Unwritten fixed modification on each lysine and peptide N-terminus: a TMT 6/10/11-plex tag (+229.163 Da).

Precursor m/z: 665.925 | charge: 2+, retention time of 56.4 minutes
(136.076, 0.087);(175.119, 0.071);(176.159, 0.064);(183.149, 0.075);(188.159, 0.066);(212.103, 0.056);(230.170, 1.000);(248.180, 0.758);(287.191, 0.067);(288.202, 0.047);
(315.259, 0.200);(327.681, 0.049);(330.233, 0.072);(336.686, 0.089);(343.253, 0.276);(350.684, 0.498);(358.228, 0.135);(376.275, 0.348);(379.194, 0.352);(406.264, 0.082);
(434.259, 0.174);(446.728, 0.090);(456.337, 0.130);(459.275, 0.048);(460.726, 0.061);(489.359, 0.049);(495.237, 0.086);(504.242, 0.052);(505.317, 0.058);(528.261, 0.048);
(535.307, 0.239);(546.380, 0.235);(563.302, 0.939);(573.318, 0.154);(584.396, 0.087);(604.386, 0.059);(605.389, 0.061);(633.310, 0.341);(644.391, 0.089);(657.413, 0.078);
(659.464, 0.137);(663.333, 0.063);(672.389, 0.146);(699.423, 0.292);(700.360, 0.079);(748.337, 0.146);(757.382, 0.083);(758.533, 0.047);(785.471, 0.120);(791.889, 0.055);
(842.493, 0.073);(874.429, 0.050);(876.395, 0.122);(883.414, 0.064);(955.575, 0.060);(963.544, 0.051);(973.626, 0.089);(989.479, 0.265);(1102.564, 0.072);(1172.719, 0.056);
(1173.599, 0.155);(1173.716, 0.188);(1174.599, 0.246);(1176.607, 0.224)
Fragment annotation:
376.275 y1
489.359 y2
546.380 y3
659.464 y4
330.233 y4^2
758.533 y5
973.626 y7
358.228 b1
459.275 b2
573.318 b3
672.389 b4
785.471 b5
842.493 b6
955.575 b7
644.391 a4
657.413 precursor-NH3^2
230.170 whole tag
Candidate: QTNVIGLK
Est. probability: 0.99
Other contenders: none
Modified residues: only the fixed ones | Elemental formula: C54[13C]8H109N13[15N]2O16 | Calculated mass: 1329.8386 Da | Protein match: Integrin alpha-PS3 (scb, O44386) | Protein positions: 771-778 | Stretches of unproven order: none

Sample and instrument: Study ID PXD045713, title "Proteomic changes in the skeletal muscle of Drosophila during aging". The sample is from Drosophila melanogaster. Conditions of this sample: run type: fraction series; strain: w1118; material: thorax (skeletal muscle), male; mixed conditions: age 1 week and 8 weeks; fraction: 1. Proteolytic enzyme: trypsin. The spectra come from Orbitrap Fusion, and fragmentation was by HCD.